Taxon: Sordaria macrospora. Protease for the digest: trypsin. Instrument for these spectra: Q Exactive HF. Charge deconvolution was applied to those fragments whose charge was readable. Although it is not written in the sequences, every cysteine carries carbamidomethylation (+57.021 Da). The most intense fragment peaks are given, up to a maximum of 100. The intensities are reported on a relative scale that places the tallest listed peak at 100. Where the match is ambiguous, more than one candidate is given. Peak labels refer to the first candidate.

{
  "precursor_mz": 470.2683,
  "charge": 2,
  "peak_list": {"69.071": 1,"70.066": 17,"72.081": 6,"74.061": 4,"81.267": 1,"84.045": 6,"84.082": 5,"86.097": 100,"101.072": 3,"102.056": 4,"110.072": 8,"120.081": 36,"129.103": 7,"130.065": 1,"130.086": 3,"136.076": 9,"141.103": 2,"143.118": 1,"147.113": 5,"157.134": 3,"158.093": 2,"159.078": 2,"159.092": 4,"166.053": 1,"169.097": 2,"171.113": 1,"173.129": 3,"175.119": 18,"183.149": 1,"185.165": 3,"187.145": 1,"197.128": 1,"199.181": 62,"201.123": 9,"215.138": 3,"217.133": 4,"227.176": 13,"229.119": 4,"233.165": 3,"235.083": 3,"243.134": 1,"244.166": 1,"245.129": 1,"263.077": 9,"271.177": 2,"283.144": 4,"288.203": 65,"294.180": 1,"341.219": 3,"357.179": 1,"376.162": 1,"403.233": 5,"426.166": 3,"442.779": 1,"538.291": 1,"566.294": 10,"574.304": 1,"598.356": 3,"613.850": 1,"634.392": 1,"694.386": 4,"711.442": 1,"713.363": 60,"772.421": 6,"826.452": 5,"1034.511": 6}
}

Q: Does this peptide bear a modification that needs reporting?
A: None.

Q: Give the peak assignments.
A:
y1 +R: 175.119
y2 +I: 288.203
y3 +D: 403.233
y4 +Y: 566.294
y5 +F: 713.363
y6 +I: 826.452
b2 +LI: 227.176
y1-NH3: 158.093
y2-NH3: 271.177
a2: 199.181
int DI-CO: 201.123
int DI: 229.119
int FYD: 426.166
immonium L/I: 86.097
immonium F: 120.081
immonium Y: 136.076

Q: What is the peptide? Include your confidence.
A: LIFYDIR
How sure: 99%
Could also be: nothing close

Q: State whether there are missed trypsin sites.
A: No site was missed.

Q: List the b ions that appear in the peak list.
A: b2.

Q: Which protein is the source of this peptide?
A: lysine--tRNA ligase (SMACR_01083, A0A8S8ZWU0), residues 145 to 151.

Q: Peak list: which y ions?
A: y1, y2, y3, y4, y5 and y6.